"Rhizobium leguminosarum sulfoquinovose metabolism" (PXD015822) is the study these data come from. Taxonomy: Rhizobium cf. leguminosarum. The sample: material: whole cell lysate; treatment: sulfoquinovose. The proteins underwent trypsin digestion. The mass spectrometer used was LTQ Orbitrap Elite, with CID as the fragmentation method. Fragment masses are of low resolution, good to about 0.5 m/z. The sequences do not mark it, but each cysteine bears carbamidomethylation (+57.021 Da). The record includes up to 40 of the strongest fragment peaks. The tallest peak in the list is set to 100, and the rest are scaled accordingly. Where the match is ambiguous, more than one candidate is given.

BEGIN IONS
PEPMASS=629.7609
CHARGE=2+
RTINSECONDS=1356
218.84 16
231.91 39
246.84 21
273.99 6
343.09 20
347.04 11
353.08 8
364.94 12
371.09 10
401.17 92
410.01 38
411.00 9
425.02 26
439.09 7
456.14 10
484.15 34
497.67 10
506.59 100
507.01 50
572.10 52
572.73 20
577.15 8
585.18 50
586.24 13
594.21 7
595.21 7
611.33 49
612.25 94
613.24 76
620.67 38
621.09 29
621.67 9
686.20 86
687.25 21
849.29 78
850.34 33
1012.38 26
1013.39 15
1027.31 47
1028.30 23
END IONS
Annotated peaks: 231.91 y2, 347.04 y3, 484.15 y4, 585.18 y5, 686.20 y6, 849.29 y7, 425.02 y7++, 1012.38 y8, 506.59 y8++, 572.10 y9++, 246.84 b2, 410.01 b3, 1027.31 b8, 497.67 y8-H2O++, 218.84 a2, 620.67 parent-H2O++, 411.00 b3 iso1, 586.24 y5 iso1, 687.25 y6 iso1, 850.34 y7 iso1, 1013.39 y8 iso1, 1028.30 b8 iso1
Top candidate: DMYYTTHDGR
Assignment confidence: secure
Mods: none | Error: -0.9 ppm | Cleavages seen: 8 of 9 | Precursor neutral mass: 1257.507 Da | Stretches of unproven order: G9-R10